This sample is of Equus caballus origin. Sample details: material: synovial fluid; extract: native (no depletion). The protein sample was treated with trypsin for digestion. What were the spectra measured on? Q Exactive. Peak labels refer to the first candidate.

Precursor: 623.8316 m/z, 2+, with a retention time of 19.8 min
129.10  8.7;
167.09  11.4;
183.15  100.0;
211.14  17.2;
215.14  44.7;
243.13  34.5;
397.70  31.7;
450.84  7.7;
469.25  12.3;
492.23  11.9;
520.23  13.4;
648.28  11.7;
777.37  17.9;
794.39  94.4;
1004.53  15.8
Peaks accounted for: 129.10 y1-H2O | 183.15 PI-CO internal | 211.14 PI internal | 215.14 a2 | 243.13 b2 | 397.70 y6(2+) | 469.25 y3 | 520.23 PNNH(+57.02) internal | 648.28 PNNH(+57.02)Q internal | 777.37 y6-NH3 | 794.39 y6 | 1004.53 y8
Ranked matches:
- IEPIPNNH(+57.02)QK [0.40]
Observed mass: 1245.649 Da